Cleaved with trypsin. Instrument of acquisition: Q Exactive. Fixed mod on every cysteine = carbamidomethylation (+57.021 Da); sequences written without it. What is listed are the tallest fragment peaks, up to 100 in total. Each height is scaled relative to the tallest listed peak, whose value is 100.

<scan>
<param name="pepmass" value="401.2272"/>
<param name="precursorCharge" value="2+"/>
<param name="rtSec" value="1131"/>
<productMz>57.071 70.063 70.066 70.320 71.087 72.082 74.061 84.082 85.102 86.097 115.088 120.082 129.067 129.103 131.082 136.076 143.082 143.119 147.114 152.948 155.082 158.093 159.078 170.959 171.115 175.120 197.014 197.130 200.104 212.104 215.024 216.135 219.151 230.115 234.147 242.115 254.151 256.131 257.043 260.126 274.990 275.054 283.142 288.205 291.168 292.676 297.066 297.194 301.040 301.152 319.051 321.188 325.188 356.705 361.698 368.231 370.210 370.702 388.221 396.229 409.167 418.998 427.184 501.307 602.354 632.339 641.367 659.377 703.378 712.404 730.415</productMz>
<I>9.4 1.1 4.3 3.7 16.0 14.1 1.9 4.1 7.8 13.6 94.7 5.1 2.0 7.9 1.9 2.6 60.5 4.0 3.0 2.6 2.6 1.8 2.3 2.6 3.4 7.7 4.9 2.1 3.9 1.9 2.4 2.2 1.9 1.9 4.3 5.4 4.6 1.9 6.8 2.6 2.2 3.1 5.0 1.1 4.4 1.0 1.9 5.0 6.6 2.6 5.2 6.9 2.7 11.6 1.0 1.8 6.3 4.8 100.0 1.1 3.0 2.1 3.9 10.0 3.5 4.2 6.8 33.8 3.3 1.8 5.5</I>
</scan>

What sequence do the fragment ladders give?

Precursor m/z 401.2272, charge 2+, neutral mass 800.440 Da.

y series (read from the C-terminus; start 19.018, water plus a proton):
y1 147.114: +128.096 = K
y2 234.147: +87.033 = S
y3 291.168: +57.021 = G
y4 388.221: +97.053 = P
y5 501.307: +113.086 = L/I
y6 602.354: +101.047 = T
y7 659.377: +57.023 = G
y8 730.415: +71.038 = A
Gap between the last y ion and the whole peptide (MH+): 71.03 = A

b ions in order from the N-terminus, measured from a proton (1.007):
b2 143.082: +142.075 = possibly A + A
b3 200.104: +57.022 = G
b4 301.152: +101.048 = T

The assignment is AAGTIPGSK, and calculation gives its mass as 800.439 Da. The mass differences alone cannot distinguish L from I.

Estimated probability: 99%
Marked peaks: 70.066: imm(P) | 74.061: imm(T) | 84.082: imm(K-NH3) | 86.097: imm(L/I) | 115.088: a2 | 129.067: int. AG | 129.103: y1-H2O | 131.082: int. GT-CO | 143.082: b2 | 147.114: y1 | 155.082: int. PG | 159.078: int. GT | 200.104: b3 | 212.104: int. AGT-H2O | 216.135: y2-H2O | 230.115: int. AGT | 234.147: y2 | 242.115: int. PGS | 283.142: b4-H2O | 291.168: y3 | 292.676: y6-H2O^2+ | 301.152: b4 | 321.188: y7-H2O^2+ | 356.705: y8-H2O^2+ | 370.210: y4-H2O | 388.221: y4 | 396.229: b5-H2O | 501.307: y5 | 602.354: y6 | 641.367: y7-H2O | 659.377: y7 | 712.404: y8-H2O | 730.415: y8